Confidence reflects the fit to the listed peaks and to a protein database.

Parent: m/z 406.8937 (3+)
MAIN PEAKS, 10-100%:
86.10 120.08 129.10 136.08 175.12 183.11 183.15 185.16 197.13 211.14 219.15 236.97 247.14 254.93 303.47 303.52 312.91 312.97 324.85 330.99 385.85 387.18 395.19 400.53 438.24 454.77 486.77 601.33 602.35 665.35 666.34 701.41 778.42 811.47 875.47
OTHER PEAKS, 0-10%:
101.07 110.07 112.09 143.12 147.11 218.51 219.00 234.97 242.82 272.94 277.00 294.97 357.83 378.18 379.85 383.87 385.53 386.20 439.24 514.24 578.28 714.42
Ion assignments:
175.12 y1
665.35 y6
778.42 y7
875.47 y8
438.24 y8^2
486.77 y9^2
324.85 y9^3
247.14 b2
714.42 y7-CH4SO
454.77 y9-CH4SO^2
219.15 a2
183.15 internal-PL-CO
211.14 internal-PL
86.10 imm. L/I
112.09 imm. R-NH3
120.08 imm. F
Plausible peptides: {"VFPPLASGM[Oxidation]KR": "99%"}
Modified residues: oxidation on M9
Chemical formula: C55H91N15O14S
Error: +0.2 ppm
Intensity explained: 53%
Protein: Probable cytosol aminopeptidase (pepA, A0ABN3ZFQ5)
Position in protein: 58-68
Neutral mass: 1217.659 Da
Order taken from the database: V1-F2, A6-K10

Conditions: The sample was prepared from Bacillus atrophaeus ATCC 9372. Recorded for this sample: strain: ATCC 9372; material: spores; extract: SDS-PAGE single band, trypsin digest. Proteins were digested with trypsin. Instrument = Q Exactive HF.